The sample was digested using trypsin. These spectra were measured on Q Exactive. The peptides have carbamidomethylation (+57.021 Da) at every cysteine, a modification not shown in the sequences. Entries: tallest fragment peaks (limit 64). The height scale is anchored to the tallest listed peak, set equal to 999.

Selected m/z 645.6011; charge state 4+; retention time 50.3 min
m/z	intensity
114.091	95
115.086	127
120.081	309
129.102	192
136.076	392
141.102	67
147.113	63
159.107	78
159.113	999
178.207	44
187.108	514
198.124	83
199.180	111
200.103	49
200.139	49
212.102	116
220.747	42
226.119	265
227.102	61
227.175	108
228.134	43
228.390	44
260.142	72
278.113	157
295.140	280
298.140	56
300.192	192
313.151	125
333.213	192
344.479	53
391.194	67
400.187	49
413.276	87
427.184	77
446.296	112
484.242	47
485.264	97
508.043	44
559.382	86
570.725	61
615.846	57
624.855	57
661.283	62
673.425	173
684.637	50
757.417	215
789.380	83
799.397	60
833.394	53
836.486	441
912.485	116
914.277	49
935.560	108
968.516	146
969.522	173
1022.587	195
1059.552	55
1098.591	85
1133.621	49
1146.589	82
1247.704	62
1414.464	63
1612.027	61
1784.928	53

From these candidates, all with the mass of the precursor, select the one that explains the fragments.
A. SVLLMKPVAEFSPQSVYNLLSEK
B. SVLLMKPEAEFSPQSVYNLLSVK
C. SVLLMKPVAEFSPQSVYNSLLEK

B = SVLLMKPEAEFSPQSVYNLLSVK. Matched ions (b and y): 4 for A, 13 for B and 4 for C.

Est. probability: 0.99
Interpreted peaks:
mz,ion
120.081,immonium F
129.102,y1-H2O
136.076,immonium Y
147.113,y1
159.113,a2
187.108,b2
198.124,int(PQ-CO)
199.180,int(LL-CO)
200.139,int(NL-CO)
226.119,int(PQ)
227.102,int(PE)
227.175,int(LL)
228.134,int(NL)
260.142,int(MK)
278.113,int(YN)
295.140,int(SPQ-H2O)
298.140,int(PEA)
300.192,b3
313.151,int(SPQ)
333.213,y3
413.276,b4
427.184,int(PEAE)
446.296,y4
559.382,y5
615.846,y11-NH3²⁺
661.283,int(PEAEFS)
673.425,y6
836.486,y7
935.560,y8
1022.587,y9
1098.591,b10
1133.621,y10-NH3
1247.704,y11